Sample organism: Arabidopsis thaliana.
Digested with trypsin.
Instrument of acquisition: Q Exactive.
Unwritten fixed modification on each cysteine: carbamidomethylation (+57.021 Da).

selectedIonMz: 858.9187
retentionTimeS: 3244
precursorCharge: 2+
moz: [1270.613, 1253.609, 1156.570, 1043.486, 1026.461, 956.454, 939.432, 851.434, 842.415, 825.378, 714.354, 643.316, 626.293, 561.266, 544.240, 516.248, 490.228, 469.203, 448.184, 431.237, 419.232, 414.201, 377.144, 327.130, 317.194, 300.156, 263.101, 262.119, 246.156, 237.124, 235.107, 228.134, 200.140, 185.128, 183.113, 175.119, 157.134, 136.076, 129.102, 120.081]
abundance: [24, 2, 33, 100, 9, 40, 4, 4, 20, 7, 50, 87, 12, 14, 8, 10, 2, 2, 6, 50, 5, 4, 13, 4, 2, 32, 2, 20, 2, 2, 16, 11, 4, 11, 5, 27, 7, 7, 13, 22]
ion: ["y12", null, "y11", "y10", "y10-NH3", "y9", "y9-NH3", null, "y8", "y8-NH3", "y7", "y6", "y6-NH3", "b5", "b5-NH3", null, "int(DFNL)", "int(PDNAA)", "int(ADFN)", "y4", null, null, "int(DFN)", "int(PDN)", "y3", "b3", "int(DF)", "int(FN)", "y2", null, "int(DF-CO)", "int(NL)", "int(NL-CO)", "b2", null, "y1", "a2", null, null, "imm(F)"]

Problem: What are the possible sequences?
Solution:
- IADFNLSNQAPDNAAR (confident)

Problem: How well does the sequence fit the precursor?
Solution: The m/z calculates to 858.9186, so the error is +0.1 ppm.

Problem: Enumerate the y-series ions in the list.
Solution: y1, y2, y3, y4, y6, y7, y8, y9, y10, y11 and y12.